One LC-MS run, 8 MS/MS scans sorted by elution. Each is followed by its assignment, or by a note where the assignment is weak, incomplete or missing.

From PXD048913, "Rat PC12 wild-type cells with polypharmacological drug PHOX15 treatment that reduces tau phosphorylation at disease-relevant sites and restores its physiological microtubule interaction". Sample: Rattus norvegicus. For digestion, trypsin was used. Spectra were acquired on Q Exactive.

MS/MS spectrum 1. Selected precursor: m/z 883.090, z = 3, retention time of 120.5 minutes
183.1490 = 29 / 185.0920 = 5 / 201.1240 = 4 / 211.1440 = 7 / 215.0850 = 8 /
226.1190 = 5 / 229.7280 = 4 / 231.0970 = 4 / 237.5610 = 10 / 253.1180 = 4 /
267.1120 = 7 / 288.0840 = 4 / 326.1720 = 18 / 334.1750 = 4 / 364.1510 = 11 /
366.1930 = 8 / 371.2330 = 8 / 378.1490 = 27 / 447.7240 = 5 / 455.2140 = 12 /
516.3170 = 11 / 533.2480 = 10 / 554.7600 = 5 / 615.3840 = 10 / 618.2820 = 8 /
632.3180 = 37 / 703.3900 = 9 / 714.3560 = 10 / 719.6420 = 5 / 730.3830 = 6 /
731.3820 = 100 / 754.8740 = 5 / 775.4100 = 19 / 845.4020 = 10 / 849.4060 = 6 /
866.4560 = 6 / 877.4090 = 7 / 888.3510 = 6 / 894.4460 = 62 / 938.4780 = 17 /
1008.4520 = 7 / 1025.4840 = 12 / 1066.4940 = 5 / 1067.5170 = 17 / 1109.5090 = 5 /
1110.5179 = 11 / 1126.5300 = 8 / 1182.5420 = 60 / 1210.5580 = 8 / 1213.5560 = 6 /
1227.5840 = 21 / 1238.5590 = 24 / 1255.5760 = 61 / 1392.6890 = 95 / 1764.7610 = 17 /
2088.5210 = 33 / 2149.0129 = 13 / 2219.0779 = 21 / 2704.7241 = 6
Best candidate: [Carbamyl]-RGFEVVYMTEPIDEYC[Carbamidomethyl]VQQLK (confidence 80%); else other (confidence 20%)
Annotated peaks:
183.1490 = 29 internal-PI-CO / 185.0920 = 5 ? / 201.1240 = 4 ? / 211.1440 = 7 internal-PI / 215.0850 = 8 ? /
226.1190 = 5 ? / 229.7280 = 4 ? / 231.0970 = 4 internal-TE / 237.5610 = 10 ? / 253.1180 = 4 ? /
267.1120 = 7 ? / 288.0840 = 4 ? / 326.1720 = 18 internal-PID / 334.1750 = 4 ? / 364.1510 = 11 ? /
366.1930 = 8 b6++ / 371.2330 = 8 y3-NH3+ / 378.1490 = 27 ? / 447.7240 = 5 b7++ / 455.2140 = 12 internal-EPID /
516.3170 = 11 y4+ / 533.2480 = 10 b4+ / 554.7600 = 5 b9-H2O++ / 615.3840 = 10 y5+ / 618.2820 = 8 ? /
632.3180 = 37 b5+ / 703.3900 = 9 a6+ / 714.3560 = 10 b6-NH3+ / 719.6420 = 5 ? / 730.3830 = 6 ? /
731.3820 = 100 b6+ / 754.8740 = 5 ? / 775.4100 = 19 y6+ / 845.4020 = 10 ? / 849.4060 = 6 ? /
866.4560 = 6 a7+ / 877.4090 = 7 y14++ / 888.3510 = 6 ? / 894.4460 = 62 b7+ / 938.4780 = 17 y7+ /
1008.4520 = 7 b8-NH3+ / 1025.4840 = 12 b8+ / 1066.4940 = 5 b17++ / 1067.5170 = 17 y8+ / 1109.5090 = 5 b9-NH3+ /
1110.5179 = 11 ? / 1126.5300 = 8 b9+ / 1182.5420 = 60 y9+ / 1210.5580 = 8 ? / 1213.5560 = 6 ? /
1227.5840 = 21 a10+ / 1238.5590 = 24 b10-NH3+ / 1255.5760 = 61 b10+ / 1392.6890 = 95 y11+ / 1764.7610 = 17 ? /
2088.5210 = 33 ? / 2149.0129 = 13 ? / 2219.0779 = 21 ? / 2704.7241 = 6 ?

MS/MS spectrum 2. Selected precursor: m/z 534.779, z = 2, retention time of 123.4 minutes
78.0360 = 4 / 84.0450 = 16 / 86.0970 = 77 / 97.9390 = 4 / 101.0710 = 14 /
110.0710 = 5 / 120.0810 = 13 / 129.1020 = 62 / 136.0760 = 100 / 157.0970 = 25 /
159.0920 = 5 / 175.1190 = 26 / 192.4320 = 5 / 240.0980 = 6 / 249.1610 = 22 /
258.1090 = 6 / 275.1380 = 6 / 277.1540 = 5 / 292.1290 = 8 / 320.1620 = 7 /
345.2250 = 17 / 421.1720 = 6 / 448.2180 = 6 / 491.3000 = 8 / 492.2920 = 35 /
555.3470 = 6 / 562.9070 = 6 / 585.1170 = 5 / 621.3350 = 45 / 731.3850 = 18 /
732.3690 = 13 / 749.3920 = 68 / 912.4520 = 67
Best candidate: [Carbamyl]-LYQEFGIR (confidence 85%); else other (confidence 15%)
Modified residues: carbamylation on the N-terminus
Intensity explained: 89%
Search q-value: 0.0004
Protein match: Mitochondrial carnitine/acylcarnitine carrier protein (Slc25a20, P97521)
Order taken from the database: G6-I7
Annotated peaks:
78.0360 = 4 ? / 84.0450 = 16 imm(E-H2O) / 86.0970 = 77 imm(L/I) / 97.9390 = 4 ? / 101.0710 = 14 imm(Q) /
110.0710 = 5 ? / 120.0810 = 13 imm(F) / 129.1020 = 62 a1+ / 136.0760 = 100 imm(Y) / 157.0970 = 25 b1+ /
159.0920 = 5 ? / 175.1190 = 26 y1+ / 192.4320 = 5 ? / 240.0980 = 6 internal-QE-H2O / 249.1610 = 22 ? /
258.1090 = 6 internal-QE / 275.1380 = 6 ? / 277.1540 = 5 ? / 292.1290 = 8 internal-YQ / 320.1620 = 7 b2+ /
345.2250 = 17 y3+ / 421.1720 = 6 internal-YQE / 448.2180 = 6 b3+ / 491.3000 = 8 ? / 492.2920 = 35 y4+ /
555.3470 = 6 ? / 562.9070 = 6 ? / 585.1170 = 5 ? / 621.3350 = 45 y5+ / 731.3850 = 18 y6-H2O+ /
732.3690 = 13 y6-NH3+ / 749.3920 = 68 y6+ / 912.4520 = 67 y7+

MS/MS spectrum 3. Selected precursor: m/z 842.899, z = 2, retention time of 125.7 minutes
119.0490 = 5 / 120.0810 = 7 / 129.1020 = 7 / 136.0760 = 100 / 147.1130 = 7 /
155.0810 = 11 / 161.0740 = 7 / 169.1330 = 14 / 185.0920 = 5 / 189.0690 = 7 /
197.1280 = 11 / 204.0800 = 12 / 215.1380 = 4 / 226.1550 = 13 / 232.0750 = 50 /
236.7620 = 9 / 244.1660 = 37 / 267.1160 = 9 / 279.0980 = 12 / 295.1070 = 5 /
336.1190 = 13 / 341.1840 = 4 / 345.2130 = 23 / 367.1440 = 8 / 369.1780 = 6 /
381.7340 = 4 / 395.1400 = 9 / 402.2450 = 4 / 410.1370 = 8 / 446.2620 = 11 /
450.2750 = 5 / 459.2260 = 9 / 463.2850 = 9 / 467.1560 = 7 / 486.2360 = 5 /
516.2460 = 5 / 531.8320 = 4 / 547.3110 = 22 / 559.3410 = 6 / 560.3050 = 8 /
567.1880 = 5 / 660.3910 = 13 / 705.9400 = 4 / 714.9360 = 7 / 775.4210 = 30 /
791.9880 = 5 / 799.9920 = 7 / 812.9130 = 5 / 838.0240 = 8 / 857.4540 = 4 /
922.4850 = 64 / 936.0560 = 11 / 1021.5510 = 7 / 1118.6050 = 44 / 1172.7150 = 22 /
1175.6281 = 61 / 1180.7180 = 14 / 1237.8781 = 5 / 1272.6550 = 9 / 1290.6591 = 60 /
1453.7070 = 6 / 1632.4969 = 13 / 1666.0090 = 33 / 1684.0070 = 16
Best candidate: [Carbamyl]-GMYDGPVFDLTTTPK (confidence 85%); else other (confidence 15%)
Modified residues: carbamylation on the N-terminus
Intensity explained: 73%
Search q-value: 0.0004
Protein match: Dihydropyrimidinase-related protein 3 (Dpysl3, Q62952)
Order taken from the database: G1-M2
Annotated peaks:
119.0490 = 5 ? / 120.0810 = 7 imm(F) / 129.1020 = 7 y1-H2O+ / 136.0760 = 100 imm(Y) / 147.1130 = 7 y1+ /
155.0810 = 11 internal-GP / 161.0740 = 7 ? / 169.1330 = 14 internal-PV-CO / 185.0920 = 5 ? / 189.0690 = 7 ? /
197.1280 = 11 internal-PV / 204.0800 = 12 a2+ / 215.1380 = 4 internal-LT / 226.1550 = 13 y2-H2O+ / 232.0750 = 50 b2+ /
236.7620 = 9 ? / 244.1660 = 37 y2+ / 267.1160 = 9 ? / 279.0980 = 12 internal-YD / 295.1070 = 5 ? /
336.1190 = 13 internal-YDG / 341.1840 = 4 ? / 345.2130 = 23 y3+ / 367.1440 = 8 a3+ / 369.1780 = 6 internal-DGPV /
381.7340 = 4 ? / 395.1400 = 9 b3+ / 402.2450 = 4 ? / 410.1370 = 8 internal-MYD / 446.2620 = 11 y4+ /
450.2750 = 5 ? / 459.2260 = 9 internal-PVFD / 463.2850 = 9 ? / 467.1560 = 7 internal-MYDG / 486.2360 = 5 ? /
516.2460 = 5 ? / 531.8320 = 4 ? / 547.3110 = 22 y5+ / 559.3410 = 6 ? / 560.3050 = 8 ? /
567.1880 = 5 b5+ / 660.3910 = 13 y6+ / 705.9400 = 4 ? / 714.9360 = 7 ? / 775.4210 = 30 y7+ /
791.9880 = 5 ? / 799.9920 = 7 ? / 812.9130 = 5 ? / 838.0240 = 8 ? / 857.4540 = 4 ? /
922.4850 = 64 y8+ / 936.0560 = 11 ? / 1021.5510 = 7 y9+ / 1118.6050 = 44 y10+ / 1172.7150 = 22 ? /
1175.6281 = 61 y11+ / 1180.7180 = 14 ? / 1237.8781 = 5 ? / 1272.6550 = 9 y12-H2O+ / 1290.6591 = 60 y12+ /
1453.7070 = 6 y13+ / 1632.4969 = 13 ? / 1666.0090 = 33 ? / 1684.0070 = 16 ?

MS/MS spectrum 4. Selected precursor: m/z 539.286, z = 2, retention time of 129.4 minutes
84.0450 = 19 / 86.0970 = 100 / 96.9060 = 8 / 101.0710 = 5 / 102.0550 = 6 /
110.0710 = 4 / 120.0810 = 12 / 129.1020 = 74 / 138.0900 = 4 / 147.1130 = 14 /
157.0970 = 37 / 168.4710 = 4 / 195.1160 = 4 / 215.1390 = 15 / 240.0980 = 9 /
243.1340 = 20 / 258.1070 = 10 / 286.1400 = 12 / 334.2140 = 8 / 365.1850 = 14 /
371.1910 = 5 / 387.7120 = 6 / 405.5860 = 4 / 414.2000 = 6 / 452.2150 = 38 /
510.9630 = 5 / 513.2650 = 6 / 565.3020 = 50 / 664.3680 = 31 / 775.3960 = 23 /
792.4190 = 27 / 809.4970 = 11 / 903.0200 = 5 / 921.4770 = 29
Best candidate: [Carbamyl]-LEQVLSSMK (confidence 90%)
Modified residues: carbamylation on the N-terminus
Intensity explained: 83%
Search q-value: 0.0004
Protein match: Isocitrate dehydrogenase [NAD] subunit beta, mitochondrial (Idh3B, Q68FX0)
Order taken from the database: S7-M8
Annotated peaks:
84.0450 = 19 imm(E-H2O) / 86.0970 = 100 imm(L/I) / 96.9060 = 8 ? / 101.0710 = 5 imm(Q) / 102.0550 = 6 imm(E) /
110.0710 = 4 ? / 120.0810 = 12 ? / 129.1020 = 74 a1+ / 138.0900 = 4 ? / 147.1130 = 14 y1+ /
157.0970 = 37 b1+ / 168.4710 = 4 ? / 195.1160 = 4 ? / 215.1390 = 15 ? / 240.0980 = 9 internal-EQ-H2O /
243.1340 = 20 ? / 258.1070 = 10 internal-EQ / 286.1400 = 12 b2+ / 334.2140 = 8 ? / 365.1850 = 14 y3+ /
371.1910 = 5 ? / 387.7120 = 6 y7-H2O++ / 405.5860 = 4 ? / 414.2000 = 6 b3+ / 452.2150 = 38 y4+ /
510.9630 = 5 ? / 513.2650 = 6 b4+ / 565.3020 = 50 y5+ / 664.3680 = 31 y6+ / 775.3960 = 23 y7-NH3+ /
792.4190 = 27 y7+ / 809.4970 = 11 ? / 903.0200 = 5 ? / 921.4770 = 29 y8+

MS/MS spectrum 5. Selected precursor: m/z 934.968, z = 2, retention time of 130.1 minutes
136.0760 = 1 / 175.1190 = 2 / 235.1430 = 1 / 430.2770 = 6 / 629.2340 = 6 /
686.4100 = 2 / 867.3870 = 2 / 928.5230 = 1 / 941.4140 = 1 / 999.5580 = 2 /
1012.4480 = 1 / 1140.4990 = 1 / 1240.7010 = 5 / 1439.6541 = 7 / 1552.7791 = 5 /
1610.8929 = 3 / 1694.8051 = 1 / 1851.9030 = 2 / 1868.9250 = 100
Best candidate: C[Pyro-carbamidomethyl]DRVDQLAAQLADLAAR (confidence 70%); else other (confidence 30%)
Annotated peaks:
136.0760 = 1 ? / 175.1190 = 2 y1+ / 235.1430 = 1 ? / 430.2770 = 6 y4+ / 629.2340 = 6 b5+ /
686.4100 = 2 ? / 867.3870 = 2 ? / 928.5230 = 1 y9+ / 941.4140 = 1 b8+ / 999.5580 = 2 y10+ /
1012.4480 = 1 b9+ / 1140.4990 = 1 b10+ / 1240.7010 = 5 y12+ / 1439.6541 = 7 b13+ / 1552.7791 = 5 ? /
1610.8929 = 3 y15+ / 1694.8051 = 1 b16+ / 1851.9030 = 2 ? / 1868.9250 = 100 p+

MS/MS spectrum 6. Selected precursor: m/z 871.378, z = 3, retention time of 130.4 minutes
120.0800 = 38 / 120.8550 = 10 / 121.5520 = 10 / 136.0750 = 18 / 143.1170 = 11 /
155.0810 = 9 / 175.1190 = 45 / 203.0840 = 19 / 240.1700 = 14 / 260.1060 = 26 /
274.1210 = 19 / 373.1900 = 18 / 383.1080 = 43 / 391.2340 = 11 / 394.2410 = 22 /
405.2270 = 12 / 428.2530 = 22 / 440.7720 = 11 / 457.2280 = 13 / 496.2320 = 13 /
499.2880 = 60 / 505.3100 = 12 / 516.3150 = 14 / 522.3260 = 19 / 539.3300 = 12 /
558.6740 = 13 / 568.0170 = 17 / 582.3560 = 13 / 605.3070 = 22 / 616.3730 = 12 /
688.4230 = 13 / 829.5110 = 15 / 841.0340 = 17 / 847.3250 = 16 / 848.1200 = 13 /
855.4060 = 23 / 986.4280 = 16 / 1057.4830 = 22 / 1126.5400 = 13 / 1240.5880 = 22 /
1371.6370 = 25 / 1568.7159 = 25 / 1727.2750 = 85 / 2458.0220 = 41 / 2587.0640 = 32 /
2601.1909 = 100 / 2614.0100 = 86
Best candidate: MMQEAM[Oxidation]SAFPGIDEAMSYAEVMR picked at isotope +1 (confidence 50%); else MM[Oxidation]QEAMSAFPGIDEAMSYAEVMR picked at isotope +1 (confidence 30%); else M[Oxidation]MQEAMSAFPGIDEAMSYAEVMR picked at isotope +1 (confidence 10%); else other (confidence 10%)
The peaks do not settle the modification site.
Protein match: ATPase Get3 (Get3, G3V9T7)
Annotated peaks (first sequence):
120.0800 = 38 imm(F) / 120.8550 = 10 ? / 121.5520 = 10 ? / 136.0750 = 18 imm(Y) / 143.1170 = 11 ? /
155.0810 = 9 ? / 175.1190 = 45 y1+ / 203.0840 = 19 ? / 240.1700 = 14 ? / 260.1060 = 26 ? /
274.1210 = 19 ? / 373.1900 = 18 ? / 383.1080 = 43 ? / 391.2340 = 11 ? / 394.2410 = 22 ? /
405.2270 = 12 y3+ / 428.2530 = 22 ? / 440.7720 = 11 ? / 457.2280 = 13 ? / 496.2320 = 13 ? /
499.2880 = 60 ? / 505.3100 = 12 ? / 516.3150 = 14 ? / 522.3260 = 19 ? / 539.3300 = 12 ? /
558.6740 = 13 ? / 568.0170 = 17 ? / 582.3560 = 13 ? / 605.3070 = 22 y5+ / 616.3730 = 12 ? /
688.4230 = 13 ? / 829.5110 = 15 ? / 841.0340 = 17 ? / 847.3250 = 16 ? / 848.1200 = 13 ? /
855.4060 = 23 y7+ / 986.4280 = 16 y8+ / 1057.4830 = 22 y9+ / 1126.5400 = 13 ? / 1240.5880 = 22 ? /
1371.6370 = 25 ? / 1568.7159 = 25 y14+ / 1727.2750 = 85 ? / 2458.0220 = 41 ? / 2587.0640 = 32 ? /
2601.1909 = 100 ? / 2614.0100 = 86 ?

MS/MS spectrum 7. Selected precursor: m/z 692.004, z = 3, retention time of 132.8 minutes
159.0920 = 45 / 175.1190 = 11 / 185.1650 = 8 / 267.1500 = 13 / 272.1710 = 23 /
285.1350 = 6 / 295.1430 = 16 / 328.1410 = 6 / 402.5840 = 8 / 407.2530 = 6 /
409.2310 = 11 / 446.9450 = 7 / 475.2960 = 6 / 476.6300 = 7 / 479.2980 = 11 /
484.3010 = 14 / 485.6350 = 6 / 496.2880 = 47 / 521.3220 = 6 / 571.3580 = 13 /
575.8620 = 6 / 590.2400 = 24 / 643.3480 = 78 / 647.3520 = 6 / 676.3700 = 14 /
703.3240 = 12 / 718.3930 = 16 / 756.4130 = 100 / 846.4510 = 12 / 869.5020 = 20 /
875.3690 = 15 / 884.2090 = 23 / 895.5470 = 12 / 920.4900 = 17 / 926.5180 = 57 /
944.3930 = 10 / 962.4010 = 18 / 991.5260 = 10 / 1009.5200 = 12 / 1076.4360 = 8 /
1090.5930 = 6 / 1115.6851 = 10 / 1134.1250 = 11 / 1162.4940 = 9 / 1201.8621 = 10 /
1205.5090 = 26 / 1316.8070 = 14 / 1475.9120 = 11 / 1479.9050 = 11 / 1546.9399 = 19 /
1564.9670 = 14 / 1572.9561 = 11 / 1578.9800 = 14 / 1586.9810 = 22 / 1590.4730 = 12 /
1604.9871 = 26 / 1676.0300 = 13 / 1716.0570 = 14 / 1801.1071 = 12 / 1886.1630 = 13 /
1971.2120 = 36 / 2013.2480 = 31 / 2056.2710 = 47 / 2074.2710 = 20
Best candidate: [Carbamyl]-FHDFLGDSWGILFSHPR (confidence 60%); else other (confidence 40%)
Annotated peaks:
159.0920 = 45 imm(W) / 175.1190 = 11 y1+ / 185.1650 = 8 ? / 267.1500 = 13 ? / 272.1710 = 23 y2+ /
285.1350 = 6 ? / 295.1430 = 16 ? / 328.1410 = 6 b2+ / 402.5840 = 8 ? / 407.2530 = 6 ? /
409.2310 = 11 y3+ / 446.9450 = 7 ? / 475.2960 = 6 ? / 476.6300 = 7 ? / 479.2980 = 11 ? /
484.3010 = 14 ? / 485.6350 = 6 ? / 496.2880 = 47 ? / 521.3220 = 6 ? / 571.3580 = 13 ? /
575.8620 = 6 ? / 590.2400 = 24 b4+ / 643.3480 = 78 ? / 647.3520 = 6 ? / 676.3700 = 14 ? /
703.3240 = 12 b5+ / 718.3930 = 16 ? / 756.4130 = 100 y6+ / 846.4510 = 12 ? / 869.5020 = 20 y7+ /
875.3690 = 15 b7+ / 884.2090 = 23 ? / 895.5470 = 12 ? / 920.4900 = 17 ? / 926.5180 = 57 y8+ /
944.3930 = 10 b8-H2O+ / 962.4010 = 18 b8+ / 991.5260 = 10 ? / 1009.5200 = 12 ? / 1076.4360 = 8 ? /
1090.5930 = 6 ? / 1115.6851 = 10 ? / 1134.1250 = 11 ? / 1162.4940 = 9 ? / 1201.8621 = 10 ? /
1205.5090 = 26 b10+ / 1316.8070 = 14 ? / 1475.9120 = 11 ? / 1479.9050 = 11 ? / 1546.9399 = 19 ? /
1564.9670 = 14 ? / 1572.9561 = 11 ? / 1578.9800 = 14 ? / 1586.9810 = 22 ? / 1590.4730 = 12 ? /
1604.9871 = 26 ? / 1676.0300 = 13 ? / 1716.0570 = 14 ? / 1801.1071 = 12 ? / 1886.1630 = 13 ? /
1971.2120 = 36 ? / 2013.2480 = 31 ? / 2056.2710 = 47 ? / 2074.2710 = 20 ?

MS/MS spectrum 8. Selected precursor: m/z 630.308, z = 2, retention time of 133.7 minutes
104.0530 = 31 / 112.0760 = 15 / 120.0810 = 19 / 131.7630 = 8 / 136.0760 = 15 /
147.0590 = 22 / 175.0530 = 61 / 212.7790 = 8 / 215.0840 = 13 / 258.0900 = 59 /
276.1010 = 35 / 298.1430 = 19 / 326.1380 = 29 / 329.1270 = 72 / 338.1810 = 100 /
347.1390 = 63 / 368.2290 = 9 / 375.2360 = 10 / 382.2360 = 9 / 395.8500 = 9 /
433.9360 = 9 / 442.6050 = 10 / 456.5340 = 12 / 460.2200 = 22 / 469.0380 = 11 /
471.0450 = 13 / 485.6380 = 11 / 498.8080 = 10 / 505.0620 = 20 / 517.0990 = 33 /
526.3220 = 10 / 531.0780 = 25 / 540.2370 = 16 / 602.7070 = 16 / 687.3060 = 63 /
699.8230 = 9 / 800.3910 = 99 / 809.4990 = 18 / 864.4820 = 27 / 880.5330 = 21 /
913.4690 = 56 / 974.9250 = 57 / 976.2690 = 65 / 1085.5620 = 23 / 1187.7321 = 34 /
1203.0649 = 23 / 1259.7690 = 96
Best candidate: [Carbamyl]-MTAIIFSDYR (confidence 90%)
Modified residues: carbamylation on the N-terminus
Intensity explained: 53%
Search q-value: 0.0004
Protein match: Golgi apparatus protein 1 (Glg1, Q62638)
Order taken from the database: S7-D8, Y9-R10
Annotated peaks:
104.0530 = 31 imm(M) / 112.0760 = 15 ? / 120.0810 = 19 imm(F) / 131.7630 = 8 ? / 136.0760 = 15 imm(Y) /
147.0590 = 22 a1+ / 175.0530 = 61 b1+ / 212.7790 = 8 ? / 215.0840 = 13 ? / 258.0900 = 59 b2-H2O+ /
276.1010 = 35 b2+ / 298.1430 = 19 ? / 326.1380 = 29 ? / 329.1270 = 72 b3-H2O+ / 338.1810 = 100 y2+ /
347.1390 = 63 b3+ / 368.2290 = 9 ? / 375.2360 = 10 ? / 382.2360 = 9 ? / 395.8500 = 9 ? /
433.9360 = 9 ? / 442.6050 = 10 ? / 456.5340 = 12 ? / 460.2200 = 22 b4+ / 469.0380 = 11 ? /
471.0450 = 13 ? / 485.6380 = 11 ? / 498.8080 = 10 ? / 505.0620 = 20 ? / 517.0990 = 33 ? /
526.3220 = 10 ? / 531.0780 = 25 ? / 540.2370 = 16 y4+ / 602.7070 = 16 ? / 687.3060 = 63 y5+ /
699.8230 = 9 ? / 800.3910 = 99 y6+ / 809.4990 = 18 ? / 864.4820 = 27 ? / 880.5330 = 21 ? /
913.4690 = 56 y7+ / 974.9250 = 57 ? / 976.2690 = 65 ? / 1085.5620 = 23 y9+ / 1187.7321 = 34 ? /
1203.0649 = 23 ? / 1259.7690 = 96 ?